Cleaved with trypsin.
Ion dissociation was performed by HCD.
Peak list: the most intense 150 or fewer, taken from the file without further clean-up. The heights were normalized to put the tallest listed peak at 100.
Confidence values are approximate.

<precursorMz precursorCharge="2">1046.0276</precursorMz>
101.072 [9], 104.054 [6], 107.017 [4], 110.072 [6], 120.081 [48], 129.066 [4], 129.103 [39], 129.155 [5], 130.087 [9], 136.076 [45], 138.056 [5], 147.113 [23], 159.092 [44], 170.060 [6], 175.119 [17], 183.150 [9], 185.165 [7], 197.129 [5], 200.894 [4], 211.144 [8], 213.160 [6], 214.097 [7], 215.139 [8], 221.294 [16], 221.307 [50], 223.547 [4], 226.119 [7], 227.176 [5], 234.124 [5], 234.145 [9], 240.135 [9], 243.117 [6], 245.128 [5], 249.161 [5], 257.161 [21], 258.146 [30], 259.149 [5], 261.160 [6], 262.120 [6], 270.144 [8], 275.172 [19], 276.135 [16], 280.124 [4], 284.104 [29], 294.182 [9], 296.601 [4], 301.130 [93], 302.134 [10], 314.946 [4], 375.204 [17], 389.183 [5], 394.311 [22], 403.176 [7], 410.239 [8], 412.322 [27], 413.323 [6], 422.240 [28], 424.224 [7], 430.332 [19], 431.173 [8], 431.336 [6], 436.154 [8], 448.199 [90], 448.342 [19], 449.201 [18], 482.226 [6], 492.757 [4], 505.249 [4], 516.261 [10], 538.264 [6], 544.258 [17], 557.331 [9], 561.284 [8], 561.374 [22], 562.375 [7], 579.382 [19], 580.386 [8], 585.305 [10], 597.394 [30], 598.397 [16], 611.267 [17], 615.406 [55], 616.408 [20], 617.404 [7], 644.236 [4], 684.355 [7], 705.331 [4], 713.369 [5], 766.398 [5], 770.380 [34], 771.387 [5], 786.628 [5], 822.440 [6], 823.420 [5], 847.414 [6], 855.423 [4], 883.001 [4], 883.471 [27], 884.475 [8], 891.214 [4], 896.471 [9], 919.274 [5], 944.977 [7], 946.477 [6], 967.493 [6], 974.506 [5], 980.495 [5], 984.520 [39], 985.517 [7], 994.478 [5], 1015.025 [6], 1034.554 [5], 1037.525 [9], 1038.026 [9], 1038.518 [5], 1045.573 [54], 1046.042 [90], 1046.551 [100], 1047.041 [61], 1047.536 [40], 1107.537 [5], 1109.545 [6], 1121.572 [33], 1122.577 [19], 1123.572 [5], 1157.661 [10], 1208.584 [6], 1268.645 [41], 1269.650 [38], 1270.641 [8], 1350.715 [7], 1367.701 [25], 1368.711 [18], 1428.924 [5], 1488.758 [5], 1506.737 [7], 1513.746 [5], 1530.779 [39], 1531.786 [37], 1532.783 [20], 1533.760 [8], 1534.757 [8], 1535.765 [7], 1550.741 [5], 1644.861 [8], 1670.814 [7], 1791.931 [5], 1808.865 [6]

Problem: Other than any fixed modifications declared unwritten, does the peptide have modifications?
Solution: No modifications to list.

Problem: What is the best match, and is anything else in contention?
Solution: WNFIYVFHTLGQYFQK (confidence 99%)

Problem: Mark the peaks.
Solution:
immonium Q: 101.07
immonium H: 110.07
immonium F: 120.08
y1-H2O: 129.10
y1-NH3: 130.09
immonium Y: 136.08
y1: 147.11
immonium W: 159.09
internal-TL-H2O: 197.13
internal-TL: 215.14
internal-NF-CO: 234.12
y2-H2O: 257.16
y2-NH3: 258.15
y2-NH3 13C: 259.15
internal-FI: 261.16
internal-NF: 262.12
y2: 275.17
internal-FQ: 276.14
b2-NH3: 284.10
b2: 301.13
b2 13C: 302.13
internal-NFI: 375.20
y3: 422.24
internal-FIY: 424.22
b3-NH3: 431.17
b3: 448.20
b3 13C: 449.20
y8++: 492.76
internal-NFIY: 538.26
b4-NH3: 544.26
b4: 561.28
y4: 585.31
y11++: 684.36
y5: 713.37
y6: 770.38
y6 13C: 771.39
y13++: 822.44
b6: 823.42
y7: 883.47
y7 13C: 884.48
y8-NH3: 967.49
y8: 984.52
y8 13C: 985.52
p-NH3++: 1037.53
p-NH3++ 13C: 1038.03
p-NH3++ 13C2: 1038.52
b8: 1107.54
y9: 1121.57
y9 13C: 1122.58
y9 13C2: 1123.57
b9: 1208.58
y10: 1268.65
y10 13C: 1269.65
y11: 1367.70
y11 13C: 1368.71
b12-H2O: 1488.76
b12: 1506.74
y12-NH3: 1513.75
y12: 1530.78
y12 13C: 1531.79
y12 13C2: 1532.78

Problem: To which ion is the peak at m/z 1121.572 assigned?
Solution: The ion y9 accounts for m/z 1121.572: the last 9 residues (HTLGQYFQK), charge 1+.

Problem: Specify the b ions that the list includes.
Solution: b2, b3, b4, b6, b8, b9 and b12.

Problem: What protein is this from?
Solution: Transmembrane glycoprotein NMB (GPNMB, Q14956), residues 171 to 186.